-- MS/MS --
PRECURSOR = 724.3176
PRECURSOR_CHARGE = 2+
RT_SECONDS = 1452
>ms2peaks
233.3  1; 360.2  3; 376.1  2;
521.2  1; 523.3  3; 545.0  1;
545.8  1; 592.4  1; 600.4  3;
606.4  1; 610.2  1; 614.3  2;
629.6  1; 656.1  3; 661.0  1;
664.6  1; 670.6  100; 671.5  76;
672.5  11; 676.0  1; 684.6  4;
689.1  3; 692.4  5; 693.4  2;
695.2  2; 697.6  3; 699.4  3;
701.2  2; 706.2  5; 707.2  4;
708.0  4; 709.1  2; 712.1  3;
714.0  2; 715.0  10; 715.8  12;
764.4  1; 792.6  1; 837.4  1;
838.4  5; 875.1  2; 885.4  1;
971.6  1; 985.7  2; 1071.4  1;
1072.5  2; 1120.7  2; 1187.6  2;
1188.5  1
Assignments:
* 360.2 = y3
* 376.1 = b3
* 523.3 = y4
* 715.0 = parent-H2O²⁺
* 1072.5 = y9
Peptide call: M[Oxidation]IDSFNNSYGQR
Certainty: strong, 90%
Next best: none close
Mods: oxidation on M1
Elemental formula: C60H90N18O22S
Calculated mass: 1446.6198 Da
Error: +0.6 ppm
Share of listed intensity explained: 7%
Backbone bonds with an ion: 3 of 11
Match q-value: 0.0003
From protein: Fuculose phosphate aldolase (B2M23_01225, A0AAC9QRC3)
Residues: 203-214
Observed mass: 1446.621 Da
Order not fixed by the main ion series: M1-D3, S4-S8, G10-R12

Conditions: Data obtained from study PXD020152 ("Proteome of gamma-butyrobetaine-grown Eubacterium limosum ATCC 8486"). Sample organism: Eubacterium limosum. Recorded for this sample: strain: ATCC 8486; genome: CP019962.1; material: cells; treatment: gamma-butyrobetaine as growth substrate; dose: 50 mM; medium: defined anaerobic low salt medium. Protease used: trypsin. The instrument used was Orbitrap Fusion. Expect fragment mass errors of up to 0.5 m/z.